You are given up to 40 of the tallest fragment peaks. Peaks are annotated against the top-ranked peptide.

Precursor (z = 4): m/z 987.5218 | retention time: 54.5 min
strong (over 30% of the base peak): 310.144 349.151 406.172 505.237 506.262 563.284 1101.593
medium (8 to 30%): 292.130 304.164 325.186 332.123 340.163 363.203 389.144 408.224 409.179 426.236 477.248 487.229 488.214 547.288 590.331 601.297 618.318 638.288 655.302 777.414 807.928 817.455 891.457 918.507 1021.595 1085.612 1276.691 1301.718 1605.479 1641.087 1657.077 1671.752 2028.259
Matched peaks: 310.14 [y2 +M(+31.99)K], 506.26 [y4 +PV], 563.28 [y5 +G], 777.41 [y7 +TL], 891.46 [y8 +N], 1101.59 [y10 +PL], 1301.72 [y12 +SL], 349.15 [b3 +NSF], 406.17 [b4 +G], 505.24 [b5 +V], 618.32 [b6 +I], 292.13 [y2-H2O], 332.12 [b3-NH3], 389.14 [b4-NH3], 487.23 [b5-H2O], 488.21 [b5-NH3], 601.30 [b6-NH3], 807.93 [b16-H2O^2], 477.25 [a5], 590.33 [a6], 304.16 [internal-FGV], 325.19 [internal-PLN], 340.16 [internal-PNQ], 426.24 [internal-PLNT], 655.30 [internal-PNQSID]
Shortlist:
1. NSFGVIPSTPLAIHTPLM(+15.99)PNQSIDVSLPLNTLGPVM(+31.99)K | very low, 35%

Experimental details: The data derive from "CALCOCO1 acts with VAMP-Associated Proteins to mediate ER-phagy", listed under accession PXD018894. Organism: Homo sapiens. Protease for the digest: trypsin. The spectra come from Q Exactive, and fragmentation was by HCD.